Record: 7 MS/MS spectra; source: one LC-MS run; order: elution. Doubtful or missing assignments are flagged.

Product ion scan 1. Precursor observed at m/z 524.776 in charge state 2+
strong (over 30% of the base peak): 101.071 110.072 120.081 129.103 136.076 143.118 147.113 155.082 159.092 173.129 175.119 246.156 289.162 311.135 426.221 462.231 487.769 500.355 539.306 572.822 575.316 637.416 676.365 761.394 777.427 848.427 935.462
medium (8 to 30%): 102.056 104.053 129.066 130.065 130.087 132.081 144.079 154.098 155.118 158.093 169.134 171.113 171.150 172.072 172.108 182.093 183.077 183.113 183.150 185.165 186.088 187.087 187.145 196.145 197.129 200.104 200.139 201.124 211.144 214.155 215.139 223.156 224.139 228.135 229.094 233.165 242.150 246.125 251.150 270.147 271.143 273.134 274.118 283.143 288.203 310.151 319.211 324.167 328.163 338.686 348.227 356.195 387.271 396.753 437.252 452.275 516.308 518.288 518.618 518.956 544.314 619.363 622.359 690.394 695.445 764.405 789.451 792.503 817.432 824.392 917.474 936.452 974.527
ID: LSSWLTDAR
Est. probability: 99%
Mods: none
Elemental formula: C46H73N13O15
Bonds covered: 7 of 8
Fragment ions:
246.156 → y2
575.316 → y5
848.427 → y7
159.092 → immonium W
175.119 → y1
935.462 → y8
462.231 → y4
173.129 → a2
761.394 → y6
183.113 → b2-H2O
201.124 → b2
270.147 → b3-H2O
158.093 → y1-NH3

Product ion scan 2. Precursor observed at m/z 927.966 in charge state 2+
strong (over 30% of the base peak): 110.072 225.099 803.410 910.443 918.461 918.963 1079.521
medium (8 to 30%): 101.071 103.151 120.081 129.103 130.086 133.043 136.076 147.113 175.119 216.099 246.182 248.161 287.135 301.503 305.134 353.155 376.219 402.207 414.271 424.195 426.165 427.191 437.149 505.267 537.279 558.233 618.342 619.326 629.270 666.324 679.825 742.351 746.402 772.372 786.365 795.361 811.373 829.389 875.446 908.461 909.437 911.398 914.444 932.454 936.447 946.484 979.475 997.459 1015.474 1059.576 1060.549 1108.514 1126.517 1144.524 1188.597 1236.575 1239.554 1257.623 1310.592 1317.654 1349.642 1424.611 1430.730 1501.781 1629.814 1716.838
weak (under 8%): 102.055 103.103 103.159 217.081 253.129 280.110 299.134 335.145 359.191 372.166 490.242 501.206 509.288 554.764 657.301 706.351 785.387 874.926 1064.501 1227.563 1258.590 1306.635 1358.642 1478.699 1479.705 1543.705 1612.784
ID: HSQAIEELAEQLEQTK via the M+1 peak
Est. probability: 99%
Mods: none
Elemental formula: C78H128N22O30
Bonds covered: 15 of 15
Fragment ions:
110.072 → immonium H
225.099 → b2
918.963 → parent-NH3++
918.461 → parent-H2O++
147.113 → y1
537.279 → b5
1317.654 → y11
424.195 → b4
946.484 → y8
216.099 → internal SQ
1501.781 → y13
287.135 → internal SQA
505.267 → y4
1430.730 → y12
248.161 → y2
795.361 → b7
1059.576 → y9
129.103 → y1-H2O
908.461 → b8
666.324 → b6
875.446 → y7
353.155 → b3
618.342 → y5
1188.597 → y10
1629.814 → y14
1236.575 → b11
130.086 → y1-NH3
979.475 → b9
1108.514 → b10
1716.838 → y15
376.219 → y3
746.402 → y6
101.071 → immonium Q
359.191 → y3-NH3
554.764 → b10++
1479.705 → b13 iso1
1478.699 → b13
490.242 → b9++
335.145 → b3-H2O
102.055 → immonium E
1612.784 → y14-NH3

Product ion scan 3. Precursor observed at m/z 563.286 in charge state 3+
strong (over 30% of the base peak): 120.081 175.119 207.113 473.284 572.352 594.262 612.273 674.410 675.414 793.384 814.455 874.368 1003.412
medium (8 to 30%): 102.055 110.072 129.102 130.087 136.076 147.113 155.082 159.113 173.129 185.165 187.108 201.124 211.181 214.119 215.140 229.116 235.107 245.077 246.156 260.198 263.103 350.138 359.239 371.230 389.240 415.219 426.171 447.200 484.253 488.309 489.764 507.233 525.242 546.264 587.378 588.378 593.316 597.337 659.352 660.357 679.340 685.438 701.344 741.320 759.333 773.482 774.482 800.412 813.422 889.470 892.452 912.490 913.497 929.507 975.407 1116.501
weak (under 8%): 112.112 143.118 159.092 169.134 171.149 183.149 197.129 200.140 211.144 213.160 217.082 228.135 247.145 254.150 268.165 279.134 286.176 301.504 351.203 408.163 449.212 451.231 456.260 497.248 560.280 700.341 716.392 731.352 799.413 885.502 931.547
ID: H[Carbamidomethyl]SGSVSFDEIVNIAR
Est. probability: 60%
Other contenders: [Carbamidomethyl]-HSGSVSFDEIVNIAR, probability 10%
Fragment ions, assuming the first:
572.352 → y5
120.081 → immonium F
473.284 → y4
1003.412 → b9
874.368 → b8
175.119 → y1
594.262 → b6-H2O
612.273 → b6
685.438 → y6
110.072 → immonium H
929.507 → y8
525.242 → b5
507.233 → b5-H2O
102.055 → immonium E
246.156 → y2
359.239 → y3
912.490 → y8-NH3
426.171 → b4
1116.501 → b10
456.260 → y4-NH3
497.248 → a5
408.163 → b4-H2O

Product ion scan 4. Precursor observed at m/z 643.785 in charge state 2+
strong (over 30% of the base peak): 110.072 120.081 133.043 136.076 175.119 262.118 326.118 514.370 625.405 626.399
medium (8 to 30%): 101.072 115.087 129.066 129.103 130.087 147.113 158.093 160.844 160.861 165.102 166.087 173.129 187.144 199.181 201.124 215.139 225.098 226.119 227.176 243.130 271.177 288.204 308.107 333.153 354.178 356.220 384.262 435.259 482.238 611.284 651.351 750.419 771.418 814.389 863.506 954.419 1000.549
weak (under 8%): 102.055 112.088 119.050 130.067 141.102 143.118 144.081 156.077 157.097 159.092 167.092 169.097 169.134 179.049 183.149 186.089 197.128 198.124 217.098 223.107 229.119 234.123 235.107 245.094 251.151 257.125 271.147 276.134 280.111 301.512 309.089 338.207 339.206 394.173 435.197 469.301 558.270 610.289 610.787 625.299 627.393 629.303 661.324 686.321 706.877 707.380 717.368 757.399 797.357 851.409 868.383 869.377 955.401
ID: FNAPGAQQFC[Carbamidomethyl]F
Est. probability: 90%
Mods: carbamidomethylation on C10
Elemental formula: C59H79N15O16S
Bonds covered: 7 of 10
Fragment ions:
120.081 → immonium F
262.118 → b2
326.118 → y2
133.043 → immonium C(cam)
101.072 → immonium Q
308.107 → y2-H2O
166.087 → y1
333.153 → b3
954.419 → y8
814.389 → b8
558.270 → b6
686.321 → b7
245.094 → b2-NH3
234.123 → a2
797.357 → b8-NH3

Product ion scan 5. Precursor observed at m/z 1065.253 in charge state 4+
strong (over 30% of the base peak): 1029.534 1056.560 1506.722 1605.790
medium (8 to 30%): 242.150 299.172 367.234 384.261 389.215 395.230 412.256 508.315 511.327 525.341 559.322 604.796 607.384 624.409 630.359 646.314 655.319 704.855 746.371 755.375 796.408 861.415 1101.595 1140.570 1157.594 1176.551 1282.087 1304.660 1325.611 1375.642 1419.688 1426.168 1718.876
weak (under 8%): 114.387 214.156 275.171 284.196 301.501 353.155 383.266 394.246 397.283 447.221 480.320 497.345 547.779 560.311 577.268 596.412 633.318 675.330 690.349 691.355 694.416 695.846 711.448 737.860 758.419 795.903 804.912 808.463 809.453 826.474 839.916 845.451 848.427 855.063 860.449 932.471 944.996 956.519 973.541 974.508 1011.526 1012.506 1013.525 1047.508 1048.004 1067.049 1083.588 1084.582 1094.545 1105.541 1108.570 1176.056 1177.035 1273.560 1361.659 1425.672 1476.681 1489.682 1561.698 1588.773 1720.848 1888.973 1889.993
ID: TNHIGHTGYLNTVTVSPDGSLC[Carbamidomethyl]ASGGK[Carbamidomethyl]DGQAMLWDLNEGK
Est. probability: 35%
Fragment ions:
746.371 → b14-H2O++
646.314 → b12-H2O++
1282.087 → y24++
655.319 → b12++
1325.611 → y25++
1426.168 → y27++ iso1
1176.551 → y22++ iso1
604.796 → b11++
704.855 → b13++
861.415 → y7
796.408 → b15-NH3++
755.375 → b14++
695.846 → b13-H2O++
560.311 → y5
675.330 → y6
974.508 → y8
795.903 → b15-H2O++
848.427 → b16++
447.221 → y4
1425.672 → y27++
353.155 → b3
1176.056 → y22++
1094.545 → b10
839.916 → b16-NH3++
1105.541 → y9
1361.659 → y12
1273.560 → y24-NH3++
855.063 → y24+++
547.779 → b10++
804.912 → b15++
1476.681 → y13

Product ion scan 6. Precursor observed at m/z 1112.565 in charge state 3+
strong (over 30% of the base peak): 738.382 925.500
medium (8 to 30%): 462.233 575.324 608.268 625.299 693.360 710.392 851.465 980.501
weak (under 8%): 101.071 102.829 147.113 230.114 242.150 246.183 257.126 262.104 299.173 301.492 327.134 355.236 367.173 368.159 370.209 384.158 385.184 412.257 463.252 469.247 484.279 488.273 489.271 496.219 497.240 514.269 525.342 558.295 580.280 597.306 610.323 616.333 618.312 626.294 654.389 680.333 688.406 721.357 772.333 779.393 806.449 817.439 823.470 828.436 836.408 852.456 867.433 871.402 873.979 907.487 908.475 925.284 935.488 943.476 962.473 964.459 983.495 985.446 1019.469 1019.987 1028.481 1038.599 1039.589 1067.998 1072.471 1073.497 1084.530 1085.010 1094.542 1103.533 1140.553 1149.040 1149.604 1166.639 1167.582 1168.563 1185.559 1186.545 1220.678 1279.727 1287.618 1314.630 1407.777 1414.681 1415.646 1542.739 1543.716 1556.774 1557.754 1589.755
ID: TQHEEFVNSLTQQQQQQIQIPPLENEVK via the M+2 peak
Est. probability: 60%
Other contenders: TQHEEFVNSLTQ[Deamidated]QQQQQIQIPPLENEVK via the M+1 peak, probability 20%; TQHEEFVNSLTQQ[Deamidated]QQQQIQIPPLENEVK via the M+1 peak, probability 5%
Fragment ions, assuming the first:
925.500 → y8
1166.639 → y10
1038.599 → y9
871.402 → b7
496.219 → b4
1149.604 → y10-NH3
985.446 → b8
1185.559 → b10
1279.727 → y11
772.333 → b6
355.236 → internal IQI
1084.530 → b18++
618.312 → y5
908.475 → y8-NH3
367.173 → b3
385.184 → internal QQQ
1072.471 → b9
1019.469 → b17-NH3++
1407.777 → y12
101.071 → immonium Q
463.252 → y8++
489.271 → y4
828.436 → y7
907.487 → y8-H2O
1542.739 → b13
1414.681 → b12
370.209 → internal QQI
246.183 → y2
230.114 → b2
147.113 → y1

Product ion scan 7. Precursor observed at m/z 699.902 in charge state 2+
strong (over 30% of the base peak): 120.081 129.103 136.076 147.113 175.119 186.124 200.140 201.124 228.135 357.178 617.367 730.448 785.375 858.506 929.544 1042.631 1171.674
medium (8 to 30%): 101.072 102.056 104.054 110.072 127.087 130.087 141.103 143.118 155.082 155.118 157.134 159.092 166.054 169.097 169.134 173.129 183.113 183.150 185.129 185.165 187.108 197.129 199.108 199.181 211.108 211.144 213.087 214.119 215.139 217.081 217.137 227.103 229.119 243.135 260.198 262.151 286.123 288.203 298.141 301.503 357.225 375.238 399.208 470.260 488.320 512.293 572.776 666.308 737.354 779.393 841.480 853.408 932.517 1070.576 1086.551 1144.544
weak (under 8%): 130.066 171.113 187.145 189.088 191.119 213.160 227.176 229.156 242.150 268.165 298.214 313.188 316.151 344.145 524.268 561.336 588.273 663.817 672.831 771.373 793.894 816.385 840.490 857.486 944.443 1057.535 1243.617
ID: NLELAQLELISR
Est. probability: 99%
Mods: none
Elemental formula: C61H107N17O20
Bonds covered: 10 of 11
Fragment ions:
228.135 → b2
200.140 → a2
929.544 → y8
1042.631 → y9
1171.674 → y10
357.178 → b3
858.506 → y7
730.448 → y6
175.119 → y1
617.367 → y5
488.320 → y4
102.056 → immonium E
262.151 → y2
101.072 → immonium Q
211.108 → b2-NH3
470.260 → b4
841.480 → y7-NH3
375.238 → y3
357.225 → y3-H2O
524.268 → b5-NH3
313.188 → internal LAQ
840.490 → y7-H2O

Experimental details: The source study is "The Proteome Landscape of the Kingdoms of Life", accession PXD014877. Conditions of this sample: organism: Gallus gallus; fraction: high-pH fraction 7. Digestion enzyme: trypsin. Acquisition details: instrument Q Exactive, fragmentation HCD.